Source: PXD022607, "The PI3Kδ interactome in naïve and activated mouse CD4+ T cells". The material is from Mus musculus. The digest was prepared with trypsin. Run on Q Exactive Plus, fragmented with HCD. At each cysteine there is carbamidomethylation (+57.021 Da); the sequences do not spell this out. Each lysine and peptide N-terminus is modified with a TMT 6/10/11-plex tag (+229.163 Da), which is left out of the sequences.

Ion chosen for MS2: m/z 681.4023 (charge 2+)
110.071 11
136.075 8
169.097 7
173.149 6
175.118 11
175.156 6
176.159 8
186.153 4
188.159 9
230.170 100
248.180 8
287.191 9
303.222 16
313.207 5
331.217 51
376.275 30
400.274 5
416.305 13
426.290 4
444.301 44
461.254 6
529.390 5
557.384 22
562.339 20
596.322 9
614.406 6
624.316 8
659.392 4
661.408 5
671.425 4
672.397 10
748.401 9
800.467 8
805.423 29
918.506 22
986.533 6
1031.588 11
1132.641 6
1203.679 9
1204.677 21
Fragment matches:
y1	376.275
y3	562.339
y5	748.401
y6	805.423
y7	918.506
y8	1031.588
b1	331.217
b2	444.301
b3	557.384
b4	614.406
b5	671.425
b6	800.467
b8	986.533
b2-H2O	426.290
a1	303.222
a2	416.305
a3	529.390
p-H2O++	672.397
whole tag	230.170
Putative IDs:
1. TIIGGEGEK (confidence 99%)
PTMs: only the fixed ones | Theoretical neutral mass: 1360.7968 Da | Share of listed intensity explained: 71% | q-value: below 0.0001 | From protein: U3 small nucleolar RNA-associated protein 25 homolog (Utp25, Q8BTT6) | Protein positions: 473-481 | Species: Mus musculus